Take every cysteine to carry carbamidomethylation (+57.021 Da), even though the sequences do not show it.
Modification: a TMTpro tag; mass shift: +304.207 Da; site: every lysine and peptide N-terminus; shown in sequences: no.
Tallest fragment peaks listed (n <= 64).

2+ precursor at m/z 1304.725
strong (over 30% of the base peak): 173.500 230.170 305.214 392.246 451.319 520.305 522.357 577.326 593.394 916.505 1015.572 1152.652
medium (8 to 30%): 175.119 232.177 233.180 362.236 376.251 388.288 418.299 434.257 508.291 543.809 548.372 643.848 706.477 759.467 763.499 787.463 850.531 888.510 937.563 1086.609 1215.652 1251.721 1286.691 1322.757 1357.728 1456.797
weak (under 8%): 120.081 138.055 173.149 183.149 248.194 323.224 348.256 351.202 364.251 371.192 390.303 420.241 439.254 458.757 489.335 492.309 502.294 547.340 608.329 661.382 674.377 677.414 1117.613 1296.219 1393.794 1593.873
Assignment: SQGPLEVAEAAVSQSSGLAAK
Probability correct: 99%
Modified residues: only the fixed ones | Monoisotopic mass: 2607.4365 Da | Matched intensity: 74% | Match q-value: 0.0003 | Precursor neutral mass: 2607.435 Da | Residues whose order the peaks leave open: S13-Q14
Ions assigned: 451.319 y1; 916.505 b6; 522.357 y2; 593.394 y3; 1015.572 b7; 520.305 b2; 392.246 b1; 1152.652 y9; 305.214 intact tag; 577.326 b3; 937.563 y7; 763.499 y5; 787.463 b5; 1286.691 b10; 1215.652 b9; 1086.609 b8; 850.531 y6; 759.467 a5; 1357.728 b11; 1456.797 b12; 1322.757 y11; 1251.721 y10; 706.477 y4; 888.510 a6; 1593.873 y14; 492.309 a2; 1393.794 y12; 1296.219 p-NH3²⁺; 364.251 a1; 502.294 b2-H2O; 674.377 b4; 371.192 internal-VAEA; 439.254 internal-PLEV

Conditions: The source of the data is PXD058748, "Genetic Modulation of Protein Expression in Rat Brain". Sample source (organism): Rattus norvegicus. Sample details: material: whole brain. The protein sample was treated with trypsin for digestion. MS/MS on Orbitrap Fusion, fragmentation by HCD.